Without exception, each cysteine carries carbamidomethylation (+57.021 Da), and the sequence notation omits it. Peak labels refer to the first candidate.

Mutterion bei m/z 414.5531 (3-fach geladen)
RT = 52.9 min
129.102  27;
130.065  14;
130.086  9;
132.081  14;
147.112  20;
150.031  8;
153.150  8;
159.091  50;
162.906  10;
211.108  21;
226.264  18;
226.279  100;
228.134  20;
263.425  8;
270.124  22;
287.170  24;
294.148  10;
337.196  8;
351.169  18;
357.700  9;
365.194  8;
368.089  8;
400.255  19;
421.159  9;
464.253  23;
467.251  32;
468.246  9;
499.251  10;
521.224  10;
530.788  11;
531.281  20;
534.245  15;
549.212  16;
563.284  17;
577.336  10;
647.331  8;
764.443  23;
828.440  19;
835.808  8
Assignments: 147.11 = y1, 294.15 = y2, 351.17 = y3, 464.25 = y4, 577.34 = y5, 357.70 = y6 2+, 828.44 = y8, 228.13 = b2, 129.10 = y1-H2O, 130.09 = y1-NH3, 287.17 = y3-CH4SO, 400.26 = y4-CH4SO, 764.44 = y8-CH4SO, 499.25 = y9-NH3 2+, 563.28 = y10-NH3 2+, 211.11 = b2-NH3, 365.19 = internal GGHI, 159.09 = W immonium
Candidate sequences:
#1 VQWGGHILGM(ox)K | confident
Precursor mass error: -1.0 ppm; Cleavages seen: 8 of 10; Protein: 60S ribosomal protein L7a (CHLRE_12g529651v5, A0A2K3D4Q4); Position in protein: 161-171; Species: Chlamydomonas reinhardtii; Neutral mass: 1240.637 Da; Order taken from the database: V1-Q2

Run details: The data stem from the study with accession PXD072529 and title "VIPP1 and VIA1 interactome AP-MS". The study's record names Synechocystis sp. PCC 6803 and Chlamydomonas reinhardtii. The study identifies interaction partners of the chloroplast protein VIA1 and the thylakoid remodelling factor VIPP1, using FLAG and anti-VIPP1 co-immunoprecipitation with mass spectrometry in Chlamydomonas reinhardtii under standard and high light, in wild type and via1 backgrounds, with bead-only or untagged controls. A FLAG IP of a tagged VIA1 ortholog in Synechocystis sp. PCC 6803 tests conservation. Recorded for this sample: extract: co-immunoprecipitation eluate, in-gel trypsin digest. Enzyme used for proteolysis: trypsin. Fragmentation | HCD.